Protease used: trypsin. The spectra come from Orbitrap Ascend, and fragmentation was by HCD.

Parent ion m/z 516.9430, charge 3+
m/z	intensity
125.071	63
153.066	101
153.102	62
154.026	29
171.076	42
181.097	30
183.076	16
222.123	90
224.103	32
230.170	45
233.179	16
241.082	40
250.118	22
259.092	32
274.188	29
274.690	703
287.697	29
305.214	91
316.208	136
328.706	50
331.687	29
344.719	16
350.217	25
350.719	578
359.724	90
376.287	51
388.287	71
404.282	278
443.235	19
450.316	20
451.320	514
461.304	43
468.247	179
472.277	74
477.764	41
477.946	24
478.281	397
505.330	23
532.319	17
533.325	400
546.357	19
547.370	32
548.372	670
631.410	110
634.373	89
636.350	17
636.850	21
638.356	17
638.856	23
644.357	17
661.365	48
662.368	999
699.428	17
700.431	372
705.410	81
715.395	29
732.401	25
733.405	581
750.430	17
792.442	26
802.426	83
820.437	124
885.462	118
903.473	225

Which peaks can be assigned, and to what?
241.082: int EE-18, 259.092: int EE, 274.690: y2^2+, 305.214: intact tag, 316.208: y3-98^2+, 359.724: y4-98^2+, 376.287: a1, 404.282: b1, 451.320: y1, 505.330: a2, 533.325: b2, 548.372: y2, 631.410: y3-98, 634.373: a3, 644.357: b3-18, 662.368: b3, 705.410: a4, 715.395: b4-18, 733.405: b4, 792.442: a5, 802.426: b5-18, 820.437: b5, 903.473: b6-98

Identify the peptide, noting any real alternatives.
[+304.2071]-VEEAST[+79.9663]PK[+304.2071]
Match probability: 0.99